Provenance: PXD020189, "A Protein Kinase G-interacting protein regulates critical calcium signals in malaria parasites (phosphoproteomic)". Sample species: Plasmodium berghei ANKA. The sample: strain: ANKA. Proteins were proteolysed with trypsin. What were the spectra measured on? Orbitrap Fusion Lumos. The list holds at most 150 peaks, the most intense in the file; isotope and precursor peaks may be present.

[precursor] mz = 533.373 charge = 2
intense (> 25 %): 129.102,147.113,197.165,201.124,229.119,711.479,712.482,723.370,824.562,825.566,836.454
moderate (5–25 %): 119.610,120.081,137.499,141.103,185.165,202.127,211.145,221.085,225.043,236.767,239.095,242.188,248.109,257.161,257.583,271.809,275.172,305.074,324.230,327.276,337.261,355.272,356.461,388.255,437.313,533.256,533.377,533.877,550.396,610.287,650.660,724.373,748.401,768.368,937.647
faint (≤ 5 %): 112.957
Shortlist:
* KIIPLLLQK (99%)
Mods: none
Calculated monoisotopic mass: 1064.7322 Da
Intensity explained: 53%
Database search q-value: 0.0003
Protein match: Dynein heavy chain, putative (PBANKA_0507300, A0A509AIQ6)
Taxon: Plasmodium berghei
Measured neutral mass: 1064.731 Da
Order not fixed by the main ion series: P4-L6
Annotation: 147.113 -> y1, 275.172 -> y2, 388.255 -> y3, 711.479 -> y6, 824.562 -> y7, 937.647 -> y8, 242.188 -> b2, 355.272 -> b3, 129.102 -> y1-H2O, 257.161 -> y2-H2O, 337.261 -> b3-H2O, 327.276 -> a3, 533.377 -> prec^2, 324.230 -> int IIP, 437.313 -> int IIPL, 533.877 -> prec^2+i, 712.482 -> y6+i, 825.566 -> y7+i